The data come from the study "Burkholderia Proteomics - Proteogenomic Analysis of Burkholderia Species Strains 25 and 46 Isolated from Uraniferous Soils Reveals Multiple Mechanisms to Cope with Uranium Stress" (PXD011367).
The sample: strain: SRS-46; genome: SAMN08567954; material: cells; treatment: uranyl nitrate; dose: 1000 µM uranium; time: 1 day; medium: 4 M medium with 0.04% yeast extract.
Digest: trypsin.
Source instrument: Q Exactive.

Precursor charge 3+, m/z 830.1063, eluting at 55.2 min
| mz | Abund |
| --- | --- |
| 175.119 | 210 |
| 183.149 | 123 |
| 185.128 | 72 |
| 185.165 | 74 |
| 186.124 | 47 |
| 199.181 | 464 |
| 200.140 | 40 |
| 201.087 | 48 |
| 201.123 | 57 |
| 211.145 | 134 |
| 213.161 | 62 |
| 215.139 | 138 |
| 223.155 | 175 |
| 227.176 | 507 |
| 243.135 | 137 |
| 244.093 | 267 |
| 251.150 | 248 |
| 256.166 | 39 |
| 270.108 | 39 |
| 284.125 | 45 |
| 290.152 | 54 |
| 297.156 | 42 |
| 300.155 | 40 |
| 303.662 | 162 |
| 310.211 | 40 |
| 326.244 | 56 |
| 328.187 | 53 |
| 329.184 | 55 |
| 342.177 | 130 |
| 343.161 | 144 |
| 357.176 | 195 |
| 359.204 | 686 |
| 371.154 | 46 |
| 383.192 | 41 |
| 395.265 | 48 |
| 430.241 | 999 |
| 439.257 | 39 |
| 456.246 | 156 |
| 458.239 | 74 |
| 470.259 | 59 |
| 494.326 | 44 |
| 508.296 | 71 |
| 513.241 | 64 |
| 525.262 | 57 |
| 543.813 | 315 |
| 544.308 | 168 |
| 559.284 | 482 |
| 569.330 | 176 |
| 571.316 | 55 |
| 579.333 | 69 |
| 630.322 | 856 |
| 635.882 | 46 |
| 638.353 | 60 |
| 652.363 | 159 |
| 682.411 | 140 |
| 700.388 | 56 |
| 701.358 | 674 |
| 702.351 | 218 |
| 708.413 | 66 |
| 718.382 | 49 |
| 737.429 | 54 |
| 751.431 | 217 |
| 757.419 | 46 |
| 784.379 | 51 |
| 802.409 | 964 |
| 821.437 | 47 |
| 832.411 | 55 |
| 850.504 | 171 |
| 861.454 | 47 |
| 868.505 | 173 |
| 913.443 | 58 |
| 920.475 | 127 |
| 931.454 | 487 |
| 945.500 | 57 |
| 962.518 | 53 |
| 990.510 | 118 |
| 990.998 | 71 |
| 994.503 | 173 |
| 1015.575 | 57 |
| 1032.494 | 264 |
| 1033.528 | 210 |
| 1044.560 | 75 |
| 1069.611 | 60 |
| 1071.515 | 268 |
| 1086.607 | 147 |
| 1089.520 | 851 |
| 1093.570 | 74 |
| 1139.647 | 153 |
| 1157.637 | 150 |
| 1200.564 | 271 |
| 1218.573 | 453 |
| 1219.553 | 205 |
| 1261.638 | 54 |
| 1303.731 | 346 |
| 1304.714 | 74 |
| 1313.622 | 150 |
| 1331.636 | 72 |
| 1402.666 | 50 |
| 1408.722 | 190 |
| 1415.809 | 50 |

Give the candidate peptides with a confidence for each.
{"ILVDQLSVFAALEGTETAAEAPSR": "99%"}

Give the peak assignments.
y1 175.119; int. AL 185.128; int. LV-CO 185.165; a2 199.181; int. AE 201.087; int. LS 201.123; int. LV 213.161; int. LE-CO 215.139; b2 227.176; int. LE 243.135; int. DQ 244.093; int. AAL 256.166; int. FAA 290.152; int. LEG 300.155; b3 326.244; int. LVD 328.187; int. QLS 329.184; y3-NH3 342.177; int. VDQ 343.161; int. DQL 357.176; y3 359.204; y4 430.241; int. LVDQ 456.246; y5 559.284; b5 569.330; y6 630.322; b6 682.411; y7 701.358; b7-H2O 751.431; y8 802.409; b8-H2O 850.504; b8 868.505; y9-H2O 913.443; y9 931.454; b9 1015.575; y10 1032.494; y11-H2O 1071.515; b10 1086.607; y11 1089.520; b11-H2O 1139.647; y12-H2O 1200.564; y12 1218.573; y13-H2O 1313.622; y13 1331.636; y14 1402.666

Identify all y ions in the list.
y1, y3, y4, y5, y6, y7, y8, y9, y10, y11, y12, y13 and y14.

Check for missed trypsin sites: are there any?
No missed cleavages.

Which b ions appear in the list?
b2, b3, b5, b6, b8, b9 and b10.

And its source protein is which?
DNA-directed RNA polymerase subunit alpha (rpoA, A0A081V0W0, Burkholderia cepacia), residues 219 to 242; it is shared, with other genes numbering 1.